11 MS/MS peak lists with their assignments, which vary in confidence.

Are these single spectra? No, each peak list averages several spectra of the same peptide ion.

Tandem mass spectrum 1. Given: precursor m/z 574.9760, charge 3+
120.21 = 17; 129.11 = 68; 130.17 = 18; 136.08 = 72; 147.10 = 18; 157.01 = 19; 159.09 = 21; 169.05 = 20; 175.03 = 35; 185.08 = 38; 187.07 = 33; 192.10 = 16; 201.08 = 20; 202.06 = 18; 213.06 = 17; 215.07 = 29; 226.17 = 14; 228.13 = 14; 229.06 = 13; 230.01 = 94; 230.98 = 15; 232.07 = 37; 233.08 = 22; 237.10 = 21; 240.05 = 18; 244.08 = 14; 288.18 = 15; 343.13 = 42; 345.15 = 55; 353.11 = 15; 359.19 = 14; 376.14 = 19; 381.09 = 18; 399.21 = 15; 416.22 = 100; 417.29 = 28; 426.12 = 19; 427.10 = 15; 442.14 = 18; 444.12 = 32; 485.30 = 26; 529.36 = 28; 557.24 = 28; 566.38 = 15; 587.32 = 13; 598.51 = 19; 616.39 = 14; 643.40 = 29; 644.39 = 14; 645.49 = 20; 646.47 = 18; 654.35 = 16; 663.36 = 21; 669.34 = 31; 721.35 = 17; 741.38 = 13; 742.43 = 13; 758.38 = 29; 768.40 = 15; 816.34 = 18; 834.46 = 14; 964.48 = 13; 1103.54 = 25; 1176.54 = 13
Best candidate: EGVIQHSTIN(deam)NLAIGR
ID confidence: tentative, 55%
Alternatives: EGVIQHSTINN(deam)LAIGR (tentative, 45%)
The peaks do not settle the modification site.
Identified fragments for the leading candidate: 159.09 a2+, 169.05 b2-H2O+, 175.03 y1+, 187.07 b2+, 215.07 y2-NH3+, 232.07 y2+, 345.15 y3+, 376.14 b7++, 381.09 b4-H2O+, 399.21 b4+, 416.22 y4+, 417.29 y4+ 13C, 529.36 y5+, 643.40 y6+, 644.39 y6+ 13C, 645.49 b12-H2O++, 741.38 y7-NH3+, 758.38 y7+, 1176.54 b11-H2O+

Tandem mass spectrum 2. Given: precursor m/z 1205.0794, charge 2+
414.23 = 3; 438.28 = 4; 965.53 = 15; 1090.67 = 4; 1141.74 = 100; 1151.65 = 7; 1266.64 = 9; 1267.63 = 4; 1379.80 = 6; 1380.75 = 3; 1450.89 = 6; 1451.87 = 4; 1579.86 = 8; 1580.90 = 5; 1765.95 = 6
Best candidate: DLSASAVSVEALDSVASDSDLETK
ID confidence: good, 90%
Alternatives: -
PTMs: none
Monoisotopic mass: 2408.1442 Da
Bond coverage: 7 of 23
Identified fragments: 965.53 y9+, 1151.65 y11+, 1266.64 y12+, 1267.63 y12+ 13C, 1379.80 y13+, 1380.75 y13+ 13C, 1450.89 y14+, 1451.87 y14+ 13C, 1579.86 y15+, 1580.90 y15+ 13C, 1765.95 y17+

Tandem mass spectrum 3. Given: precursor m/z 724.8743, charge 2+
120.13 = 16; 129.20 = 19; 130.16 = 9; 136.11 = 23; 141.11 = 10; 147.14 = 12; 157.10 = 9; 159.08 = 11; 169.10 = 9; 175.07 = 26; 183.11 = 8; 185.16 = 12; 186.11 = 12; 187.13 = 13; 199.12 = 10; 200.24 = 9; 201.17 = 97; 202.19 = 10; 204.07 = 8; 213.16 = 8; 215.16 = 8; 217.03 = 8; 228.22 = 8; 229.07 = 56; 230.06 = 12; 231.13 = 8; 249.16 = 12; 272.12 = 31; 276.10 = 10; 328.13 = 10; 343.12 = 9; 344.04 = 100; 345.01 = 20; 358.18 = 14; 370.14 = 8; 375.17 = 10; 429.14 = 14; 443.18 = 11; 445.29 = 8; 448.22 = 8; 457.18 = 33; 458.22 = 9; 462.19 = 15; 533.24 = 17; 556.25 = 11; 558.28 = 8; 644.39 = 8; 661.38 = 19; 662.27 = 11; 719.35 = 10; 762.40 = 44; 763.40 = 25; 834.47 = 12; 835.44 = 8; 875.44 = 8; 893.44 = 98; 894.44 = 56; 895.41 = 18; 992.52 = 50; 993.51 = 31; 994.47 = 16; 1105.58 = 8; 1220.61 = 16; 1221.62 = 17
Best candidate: DIDLVMTQASVTR
ID confidence: firm, 99%
Alternatives: -
PTMs: none
Monoisotopic mass: 1447.7341 Da
Bond coverage: 11 of 12
Identified fragments: 157.10 y1-H2O+, 175.07 y1+, 201.17 a2+, 229.07 b2+, 276.10 y2+, 344.04 b3+, 358.18 y3-NH3+, 375.17 y3+, 429.14 a4+, 445.29 y4-NH3+, 457.18 b4+, 458.22 b4+ 13C, 462.19 y4+, 533.24 y5+, 556.25 b5+, 661.38 y6+, 762.40 y7+, 763.40 y7+ 13C, 875.44 y8-H2O+, 893.44 y8+, 894.44 y8+ 13C, 992.52 y9+, 993.51 y9+ 13C, 1105.58 y10+, 1220.61 y11+

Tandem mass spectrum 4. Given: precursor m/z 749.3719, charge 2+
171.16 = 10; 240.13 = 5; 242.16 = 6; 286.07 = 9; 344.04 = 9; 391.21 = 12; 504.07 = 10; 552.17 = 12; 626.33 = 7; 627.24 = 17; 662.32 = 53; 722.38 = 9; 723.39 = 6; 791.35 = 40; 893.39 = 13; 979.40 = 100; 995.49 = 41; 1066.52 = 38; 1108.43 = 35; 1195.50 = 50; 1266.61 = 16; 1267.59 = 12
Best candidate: C(cam)AEAAVVGIDHEVK
ID confidence: good, 90%
Alternatives: -
PTMs: carbamidomethylation on C1
Monoisotopic mass: 1496.7293 Da
Bond coverage: 4 of 13
Identified fragments: 344.04 b3-NH3+, 627.24 y5+, 722.38 y6-H2O+, 995.49 y9+, 1066.52 y10+, 1266.61 y12+, 1267.59 y12+ 13C

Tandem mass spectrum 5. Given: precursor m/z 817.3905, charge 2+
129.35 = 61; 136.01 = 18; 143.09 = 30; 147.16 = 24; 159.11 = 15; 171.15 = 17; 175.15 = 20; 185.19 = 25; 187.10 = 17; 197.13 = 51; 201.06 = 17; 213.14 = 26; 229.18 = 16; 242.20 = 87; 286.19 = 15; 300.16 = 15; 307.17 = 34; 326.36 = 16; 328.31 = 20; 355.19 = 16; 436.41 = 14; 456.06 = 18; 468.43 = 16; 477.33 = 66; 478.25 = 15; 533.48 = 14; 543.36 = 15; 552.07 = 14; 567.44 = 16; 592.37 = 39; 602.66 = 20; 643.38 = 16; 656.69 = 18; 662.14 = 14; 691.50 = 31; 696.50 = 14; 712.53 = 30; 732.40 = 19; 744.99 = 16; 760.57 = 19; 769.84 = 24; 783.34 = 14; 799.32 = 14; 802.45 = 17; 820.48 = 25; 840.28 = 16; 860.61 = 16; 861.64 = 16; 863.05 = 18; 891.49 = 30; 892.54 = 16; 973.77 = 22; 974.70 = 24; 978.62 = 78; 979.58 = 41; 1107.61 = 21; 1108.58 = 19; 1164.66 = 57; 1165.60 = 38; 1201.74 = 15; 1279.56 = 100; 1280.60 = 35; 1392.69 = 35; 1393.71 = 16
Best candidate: AAVLDGESAEVDGLC(cam)K
ID confidence: firm, 99%
Alternatives: -
PTMs: carbamidomethylation on C15
Monoisotopic mass: 1632.7665 Da
Bond coverage: 13 of 15
Identified fragments: 143.09 b2+, 147.16 y1+, 242.20 b3+, 307.17 y2+, 355.19 b4+, 477.33 y4+, 478.25 y4+ 13C, 592.37 y5+, 691.50 y6+, 802.45 y7-H2O+, 820.48 y7+, 891.49 y8+, 892.54 y8+ 13C, 978.62 y9+, 979.58 y9+ 13C, 1107.61 y10+, 1164.66 y11+, 1165.60 y11+ 13C, 1279.56 y12+, 1280.60 y12+ 13C, 1392.69 y13+, 1393.71 y13+ 13C

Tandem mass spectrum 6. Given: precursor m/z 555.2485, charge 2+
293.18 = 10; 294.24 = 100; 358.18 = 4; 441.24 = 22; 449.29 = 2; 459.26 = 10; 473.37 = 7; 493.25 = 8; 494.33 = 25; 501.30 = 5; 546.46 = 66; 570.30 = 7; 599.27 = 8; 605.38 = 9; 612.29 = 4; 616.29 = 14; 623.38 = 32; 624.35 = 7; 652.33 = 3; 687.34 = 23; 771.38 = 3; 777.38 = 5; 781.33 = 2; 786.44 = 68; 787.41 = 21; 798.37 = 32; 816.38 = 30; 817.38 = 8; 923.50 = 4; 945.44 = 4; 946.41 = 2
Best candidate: EGHYEAEFK
ID confidence: firm, 99%
Alternatives: -
PTMs: none
Monoisotopic mass: 1108.4825 Da
Bond coverage: 6 of 8
Identified fragments: 294.24 y2+, 459.26 a4+, 494.33 y4+, 546.46 p-H2O++, 599.27 b5-NH3+, 605.38 y5-H2O+, 616.29 b5+, 623.38 y5+, 624.35 y5+ 13C, 687.34 b6+, 786.44 y6+, 787.41 y6+ 13C, 798.37 b7-H2O+, 816.38 b7+, 817.38 b7+ 13C, 923.50 y7+, 945.44 b8-H2O+

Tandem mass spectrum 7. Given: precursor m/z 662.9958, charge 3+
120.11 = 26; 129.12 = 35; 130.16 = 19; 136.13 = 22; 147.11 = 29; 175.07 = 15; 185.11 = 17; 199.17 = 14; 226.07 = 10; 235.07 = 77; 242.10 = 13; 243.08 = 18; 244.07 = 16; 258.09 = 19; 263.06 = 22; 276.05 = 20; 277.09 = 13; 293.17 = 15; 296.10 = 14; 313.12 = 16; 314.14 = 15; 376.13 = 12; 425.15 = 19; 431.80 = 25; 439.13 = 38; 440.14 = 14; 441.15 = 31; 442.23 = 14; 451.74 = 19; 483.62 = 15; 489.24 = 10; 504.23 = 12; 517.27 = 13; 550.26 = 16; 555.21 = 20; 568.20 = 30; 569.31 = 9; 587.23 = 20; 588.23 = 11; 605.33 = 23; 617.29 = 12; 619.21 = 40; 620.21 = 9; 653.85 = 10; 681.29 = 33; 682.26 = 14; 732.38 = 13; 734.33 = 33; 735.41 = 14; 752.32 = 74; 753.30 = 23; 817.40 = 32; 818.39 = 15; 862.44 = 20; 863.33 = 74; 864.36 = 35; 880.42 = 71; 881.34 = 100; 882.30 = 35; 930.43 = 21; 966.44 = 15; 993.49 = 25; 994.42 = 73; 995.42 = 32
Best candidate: DFDKVEM(ox)ILQALEYEK
ID confidence: firm, 99%
Alternatives: -
PTMs: oxidation on M7
Monoisotopic mass: 1985.9656 Da
Bond coverage: 12 of 15
Identified fragments: 120.11 immonium F, 129.12 y1-H2O+, 136.13 immonium Y, 147.11 y1+, 235.07 a2+, 258.09 y2-H2O+, 263.06 b2+, 276.05 y2+, 439.13 y3+, 440.14 y3+ 13C, 441.15 b7++ or y7++, 550.26 y4-H2O+, 568.20 y4+, 569.31 y4+ 13C, 587.23 b5-H2O+, 605.33 b5+, 653.85 b11++, 681.29 y5+, 682.26 y5+ 13C, 734.33 b6+, 735.41 b6+ 13C, 752.32 y6+, 753.30 y6+ 13C, 862.44 y7-H2O+, 880.42 y7+, 881.34 b7+, 882.30 b7+ 13C, 993.49 y8+, 994.42 b8+, 995.42 b8+ 13C

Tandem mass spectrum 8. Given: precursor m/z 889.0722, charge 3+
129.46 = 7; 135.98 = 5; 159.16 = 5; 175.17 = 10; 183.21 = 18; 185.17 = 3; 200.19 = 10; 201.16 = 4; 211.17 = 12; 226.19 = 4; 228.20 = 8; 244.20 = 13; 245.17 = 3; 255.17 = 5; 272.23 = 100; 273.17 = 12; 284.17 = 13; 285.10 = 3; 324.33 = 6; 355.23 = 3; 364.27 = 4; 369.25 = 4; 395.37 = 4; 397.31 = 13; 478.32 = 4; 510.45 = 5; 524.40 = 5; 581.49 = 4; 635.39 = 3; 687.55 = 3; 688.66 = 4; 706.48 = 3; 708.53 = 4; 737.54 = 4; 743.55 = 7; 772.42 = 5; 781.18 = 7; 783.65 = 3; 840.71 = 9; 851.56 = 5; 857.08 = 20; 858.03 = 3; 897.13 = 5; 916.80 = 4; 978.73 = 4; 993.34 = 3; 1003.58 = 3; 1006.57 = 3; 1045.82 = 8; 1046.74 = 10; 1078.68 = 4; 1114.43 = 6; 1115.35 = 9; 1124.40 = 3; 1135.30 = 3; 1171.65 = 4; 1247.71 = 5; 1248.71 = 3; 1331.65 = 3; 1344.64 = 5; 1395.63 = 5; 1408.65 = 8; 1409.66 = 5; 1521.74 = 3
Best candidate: DAPIIAEYLGGAVNC(cam)DAYHM(ox)TDPR
ID confidence: firm, 99%
Alternatives: -
PTMs: carbamidomethylation on C15 and oxidation on M20
Monoisotopic mass: 2664.1948 Da
Bond coverage: 13 of 23
Identified fragments: 135.98 immonium Y, 159.16 a2+, 175.17 y1+, 255.17 y2-NH3+, 272.23 y2+, 284.17 b3+, 397.31 b4+, 510.45 b5+, 581.49 b6+, 635.39 y5+, 772.42 y6+, 840.71 y15++, 857.08 b17-H2O++, 897.13 y16++, 1006.57 y8+, 1078.68 y19++, 1171.65 b12+, 1395.63 y11+

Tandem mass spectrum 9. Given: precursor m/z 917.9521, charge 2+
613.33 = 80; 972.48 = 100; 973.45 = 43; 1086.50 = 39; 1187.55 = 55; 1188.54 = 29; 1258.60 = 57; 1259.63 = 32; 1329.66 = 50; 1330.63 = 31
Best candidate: DGGYLAATNPFDIPVER
ID confidence: good, 90%
Alternatives: -
PTMs: none
Monoisotopic mass: 1833.8897 Da
Bond coverage: 6 of 16
Identified fragments: 613.33 y5+, 972.48 y8+, 973.45 y8+ 13C, 1086.50 y9+, 1187.55 y10+, 1188.54 y10+ 13C, 1258.60 y11+, 1259.63 y11+ 13C, 1329.66 y12+, 1330.63 y12+ 13C

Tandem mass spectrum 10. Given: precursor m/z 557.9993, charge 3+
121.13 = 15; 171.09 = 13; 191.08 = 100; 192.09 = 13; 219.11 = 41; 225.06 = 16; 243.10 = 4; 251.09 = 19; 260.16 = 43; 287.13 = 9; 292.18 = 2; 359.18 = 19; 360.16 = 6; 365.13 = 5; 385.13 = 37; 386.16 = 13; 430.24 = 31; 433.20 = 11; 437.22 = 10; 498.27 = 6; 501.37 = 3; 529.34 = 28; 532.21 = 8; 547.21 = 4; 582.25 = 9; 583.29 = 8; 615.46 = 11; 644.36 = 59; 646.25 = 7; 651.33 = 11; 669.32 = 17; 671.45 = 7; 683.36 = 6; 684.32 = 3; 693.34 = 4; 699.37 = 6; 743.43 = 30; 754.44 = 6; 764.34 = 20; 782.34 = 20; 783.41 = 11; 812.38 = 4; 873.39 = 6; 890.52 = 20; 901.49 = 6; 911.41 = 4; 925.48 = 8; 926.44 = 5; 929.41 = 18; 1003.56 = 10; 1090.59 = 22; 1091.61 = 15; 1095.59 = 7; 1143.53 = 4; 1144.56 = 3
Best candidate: AFLLHSLFVDVAVLK
ID confidence: firm, 99%
Alternatives: -
PTMs: none
Monoisotopic mass: 1670.9760 Da
Bond coverage: 10 of 14
Identified fragments: 191.08 a2+, 219.11 b2+, 243.10 y2-NH3+, 260.16 y2+, 359.18 y3+, 360.16 y3+ 13C, 430.24 y4+, 437.22 y8-NH3++ or y8-H2O++, 529.34 y5+, 582.25 b5+, 644.36 y6+, 651.33 b6-H2O+, 669.32 b6+, 743.43 y7+, 764.34 b7-H2O+, 782.34 b7+, 783.41 b7+ 13C, 890.52 y8+, 911.41 b8-H2O+, 929.41 b8+, 1003.56 y9+, 1090.59 y10+, 1091.61 y10+ 13C, 1143.53 b10+, 1144.56 b10+ 13C

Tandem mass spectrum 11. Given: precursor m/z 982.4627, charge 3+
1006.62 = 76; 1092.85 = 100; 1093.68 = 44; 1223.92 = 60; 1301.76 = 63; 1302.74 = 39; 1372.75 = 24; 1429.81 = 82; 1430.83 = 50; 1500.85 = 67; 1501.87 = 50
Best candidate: ADGAGQVYYEYEVAGASAHSLISVTC(cam)AR
ID confidence: good, 90%
Alternatives: -
PTMs: carbamidomethylation on C26
Monoisotopic mass: 2944.3661 Da
Bond coverage: 7 of 27
Identified fragments: 1006.62 y9+, 1092.85 y20++, 1223.92 y22++, 1301.76 y12+, 1302.74 y12+ 13C, 1372.75 y13+, 1429.81 y14+, 1430.83 y14+ 13C, 1500.85 y15+, 1501.87 y15+ 13C

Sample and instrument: The analysed material came from Zea mays. MS2 fragmentation method: HCD. Low-resolution MS/MS; allow 0.5 m/z on fragment masses.